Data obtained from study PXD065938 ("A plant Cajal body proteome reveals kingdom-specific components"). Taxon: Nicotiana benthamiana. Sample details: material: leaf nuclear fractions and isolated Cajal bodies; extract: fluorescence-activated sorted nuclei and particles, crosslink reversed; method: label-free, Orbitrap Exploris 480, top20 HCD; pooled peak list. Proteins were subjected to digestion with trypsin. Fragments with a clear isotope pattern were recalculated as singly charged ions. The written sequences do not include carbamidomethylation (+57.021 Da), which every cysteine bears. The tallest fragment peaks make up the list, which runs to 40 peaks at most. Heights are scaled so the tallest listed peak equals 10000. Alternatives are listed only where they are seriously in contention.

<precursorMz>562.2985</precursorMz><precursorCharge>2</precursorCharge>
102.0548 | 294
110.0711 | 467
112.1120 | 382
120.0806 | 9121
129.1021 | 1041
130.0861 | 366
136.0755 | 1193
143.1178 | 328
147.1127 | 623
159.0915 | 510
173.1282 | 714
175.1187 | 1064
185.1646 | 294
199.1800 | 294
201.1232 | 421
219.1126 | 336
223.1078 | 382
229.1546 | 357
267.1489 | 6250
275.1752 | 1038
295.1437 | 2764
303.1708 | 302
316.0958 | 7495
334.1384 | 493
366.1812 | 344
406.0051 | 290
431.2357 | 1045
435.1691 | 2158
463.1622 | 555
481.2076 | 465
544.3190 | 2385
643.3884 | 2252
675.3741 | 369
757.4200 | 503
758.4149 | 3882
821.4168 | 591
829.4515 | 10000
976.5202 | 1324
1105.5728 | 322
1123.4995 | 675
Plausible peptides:
- FFADVLNAAR (0.99)
Mods: none
Elemental formula: C52H78N14O14
Theoretical neutral mass: 1122.5822 Da
Error: +0.2 ppm
Explained intensity: 66%
Bond coverage: 7 of 9
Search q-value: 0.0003
Neutral mass: 1122.582 Da
Residues the ladder does not order: N7-A9
Ions assigned: 175.1187: y1, 431.2357: y4, 544.3190: y5, 643.3884: y6, 758.4149: y7, 829.4515: y8, 976.5202: y9, 295.1437: b2, 366.1812: b3, 481.2076: b4, 267.1489: a2, 219.1126: int FA, 334.1384: int FAD, 120.0806: imm(F)